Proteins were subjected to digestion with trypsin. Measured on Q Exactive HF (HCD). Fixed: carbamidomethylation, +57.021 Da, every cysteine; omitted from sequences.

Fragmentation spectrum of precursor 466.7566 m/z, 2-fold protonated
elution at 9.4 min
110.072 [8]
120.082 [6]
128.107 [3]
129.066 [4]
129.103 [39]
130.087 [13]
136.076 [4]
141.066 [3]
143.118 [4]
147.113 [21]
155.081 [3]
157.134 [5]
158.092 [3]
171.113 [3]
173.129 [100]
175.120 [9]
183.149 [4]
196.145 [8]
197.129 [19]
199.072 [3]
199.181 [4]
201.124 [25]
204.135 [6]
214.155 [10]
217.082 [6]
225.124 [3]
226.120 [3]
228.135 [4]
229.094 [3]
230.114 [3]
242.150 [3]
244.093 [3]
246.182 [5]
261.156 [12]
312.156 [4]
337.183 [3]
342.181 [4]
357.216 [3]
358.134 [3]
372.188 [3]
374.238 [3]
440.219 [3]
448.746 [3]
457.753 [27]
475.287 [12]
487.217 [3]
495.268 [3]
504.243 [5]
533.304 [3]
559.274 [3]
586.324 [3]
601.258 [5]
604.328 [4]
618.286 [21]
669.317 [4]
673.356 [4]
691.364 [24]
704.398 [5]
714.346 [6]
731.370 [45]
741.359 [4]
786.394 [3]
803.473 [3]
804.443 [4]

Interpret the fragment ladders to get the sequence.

The 2+ precursor at m/z 466.7566 corresponds to a neutral mass of 931.499 Da.

In the y series, reading runs from the C-terminus and begins at water plus a proton (19.018):
y1 147.113: +128.095 = K
y2 246.182: +99.069 = V
y3 374.238: +128.056 = Q
y4 475.287: +101.049 = T
y5 604.328: +129.041 = E
y6 691.364: +87.036 = S
y7 804.443: +113.079 = L/I
Last y -> MH+ (whole peptide): 128.06 = Q

b series, read from the N-terminus, starting from a proton (1.007):
b2 242.150: +241.143 = a gap (could be L/I + Q, in either order)
b ion 559.274: +317.124 = a gap (could be M + W, in either order)
b ion 786.394: +227.120 = a gap (could be A + R, or L/I + N, or Q + V, in either order)
Subtracting water and the last b ion from MH+: 128.10 = K

Sequence matched: QLSETQVK (theoretical mass 931.497 Da). These steps cannot tell L from I.

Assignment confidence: secure
Peak annotations: 147.113 (y1+) | 246.182 (y2+) | 374.238 (y3+) | 475.287 (y4+) | 604.328 (y5+) | 691.364 (y6+) | 804.443 (y7+) | 242.150 (b2+) | 559.274 (b5+) | 786.394 (b7+) | 129.103 (y1-H2O+) | 130.087 (y1-NH3+) | 357.216 (y3-NH3+) | 586.324 (y5-H2O+) | 673.356 (y6-H2O+) | 337.183 (y6-H2O++) | 225.124 (b2-NH3+) | 312.156 (b3-NH3+) | 440.219 (b4-H2O+) | 669.317 (b6-H2O+) | 214.155 (a2+) | 457.753 (prec-H2O++)